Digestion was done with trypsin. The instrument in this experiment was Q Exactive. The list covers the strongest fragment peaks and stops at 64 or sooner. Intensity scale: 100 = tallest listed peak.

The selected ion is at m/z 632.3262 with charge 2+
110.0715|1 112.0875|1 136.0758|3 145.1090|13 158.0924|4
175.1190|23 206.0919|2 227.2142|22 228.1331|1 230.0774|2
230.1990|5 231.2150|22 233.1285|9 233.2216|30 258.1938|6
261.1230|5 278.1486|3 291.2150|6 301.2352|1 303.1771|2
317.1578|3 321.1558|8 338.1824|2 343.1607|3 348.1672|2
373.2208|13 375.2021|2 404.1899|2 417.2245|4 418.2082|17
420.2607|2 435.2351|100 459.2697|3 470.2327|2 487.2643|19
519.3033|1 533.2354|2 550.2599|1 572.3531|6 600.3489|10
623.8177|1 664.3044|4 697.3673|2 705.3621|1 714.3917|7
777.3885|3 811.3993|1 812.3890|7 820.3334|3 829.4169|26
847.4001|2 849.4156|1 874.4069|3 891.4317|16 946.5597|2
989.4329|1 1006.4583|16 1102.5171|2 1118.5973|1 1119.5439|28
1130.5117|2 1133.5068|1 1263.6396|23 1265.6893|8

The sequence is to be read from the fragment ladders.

The 2+ precursor ion, m/z 632.3262, has neutral mass 1262.638 Da.

y series from the C-terminal end, starting value H2O + H+ (19.018):
y1 175.1190: +156.1012 = R
y2 338.1824: +163.0634 = Y
y3 435.2351: +97.0527 = P
y4 550.2599: +115.0248 = D
y5 664.3044: +114.0445 = N
y6 777.3885: +113.0841 = L/I
y7 891.4317: +114.0432 = N
y8 1006.4583: +115.0266 = D
From the final y ion to the whole peptide (MH+): 257.19 = L/I with the terminal +144.10

b-ion ladder, read starting at the N-terminus, from a single proton (1.007):
b1 258.1938: +257.1865 = L/I with the terminal +144.10
b2 373.2208: +115.0270 = D
b3 487.2643: +114.0435 = N
b4 600.3489: +113.0846 = L/I
b5 714.3917: +114.0428 = N
b6 829.4169: +115.0252 = D
Taking water and the last b ion from MH+ leaves 416.22 = an unresolved gap

[iTRAQ4plex]-LDNLNDPYR is the matched peptide, and its calculated mass is 1262.638 Da. The mass differences alone cannot distinguish L from I.

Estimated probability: 99%
Matched peaks: 435.2351 -> y(3); 829.4169 -> b(6); 175.1190 -> y(1); 1263.6396 -> precursor; 487.2643 -> b(3); 418.2082 -> y(3)-NH3; 1006.4583 -> y(8); 891.4317 -> y(7); 373.2208 -> b(2); 145.1090 -> cleaved tag; 600.3489 -> b(4); 233.1285 -> internal PY-CO; 321.1558 -> y(2)-NH3; 714.3917 -> b(5); 812.3890 -> b(6)-NH3; 572.3531 -> a(4); 258.1938 -> b(1); 230.1990 -> a(1); 261.1230 -> internal PY; 158.0924 -> y(1)-NH3; 417.2245 -> y(3)-H2O; 664.3044 -> y(5); 136.0758 -> imm. Y; 459.2697 -> a(3); 777.3885 -> y(6); 874.4069 -> y(7)-NH3; 343.1607 -> internal DNL; 533.2354 -> y(4)-NH3; 230.0774 -> internal DN; 338.1824 -> y(2); 697.3673 -> b(5)-NH3; 470.2327 -> b(3)-NH3; 112.0875 -> imm. R-NH3; 989.4329 -> y(8)-NH3; 550.2599 -> y(4); 623.8177 -> precursor-NH3++; 811.3993 -> b(6)-H2O; 228.1331 -> internal NL